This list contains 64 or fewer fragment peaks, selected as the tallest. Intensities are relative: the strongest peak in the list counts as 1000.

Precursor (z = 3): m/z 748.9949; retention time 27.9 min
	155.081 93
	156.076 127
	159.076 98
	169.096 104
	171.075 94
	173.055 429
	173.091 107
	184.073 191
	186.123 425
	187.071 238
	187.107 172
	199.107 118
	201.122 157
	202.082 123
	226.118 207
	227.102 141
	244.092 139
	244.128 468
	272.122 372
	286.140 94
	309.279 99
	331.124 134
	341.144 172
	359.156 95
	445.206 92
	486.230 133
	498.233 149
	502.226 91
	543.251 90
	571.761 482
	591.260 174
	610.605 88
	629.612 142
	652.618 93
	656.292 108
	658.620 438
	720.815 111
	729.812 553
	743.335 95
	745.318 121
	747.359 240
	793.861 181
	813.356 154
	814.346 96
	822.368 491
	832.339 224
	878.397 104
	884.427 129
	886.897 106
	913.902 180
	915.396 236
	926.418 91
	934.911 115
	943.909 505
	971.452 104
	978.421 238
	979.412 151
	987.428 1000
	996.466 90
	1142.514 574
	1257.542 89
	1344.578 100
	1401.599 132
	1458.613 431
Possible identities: {"DGVSGGEGKGGSDGGGSHRKEGEE": "very high, 99%"}
Precursor mass error: -0.5 ppm; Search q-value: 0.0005; Source protein: CD99 antigen (CD99, P14209); Location: 97-120; Organism: Homo sapiens; Measured neutral mass: 2243.963 Da
Explained peaks: [(159.076, "internal GE-CO"), (169.096, "internal VS-H2O"), (173.055, "b2+"), (184.073, "internal SGG-H2O"), (186.123, "internal GK"), (187.071, "internal GE"), (187.107, "internal VS"), (202.082, "internal SGG"), (244.092, "internal GGE"), (244.128, "a3+"), (272.122, "b3+"), (331.124, "internal SGGE"), (341.144, "b4-H2O+"), (359.156, "b4+"), (486.230, "y8++"), (543.251, "y10++"), (571.761, "y11++"), (591.260, "y5+"), (658.620, "y21+++"), (720.815, "y15-H2O++"), (729.812, "y15++"), (747.359, "y6+"), (793.861, "y16++"), (813.356, "y17-H2O++"), (822.368, "y17++"), (884.427, "y7+"), (886.897, "y18++"), (915.396, "y19++"), (934.911, "y20-H2O++"), (943.909, "y20++"), (971.452, "y8+"), (978.421, "y21-H2O++"), (987.428, "y21++"), (1142.514, "y11+"), (1257.542, "y12+"), (1344.578, "y13+"), (1401.599, "y14+"), (1458.613, "y15+")]

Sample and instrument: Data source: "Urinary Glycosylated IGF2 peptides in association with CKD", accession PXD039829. Species of origin: Homo sapiens. Urine from two healthy volunteers and eight chronic kidney disease patients was analysed by CE-MS/MS to identify naturally occurring O-linked glycopeptides, mainly from IGF2. The design is a small discovery set, with associations tested in a separate large urinary peptide database. The samples were not digested with a protease.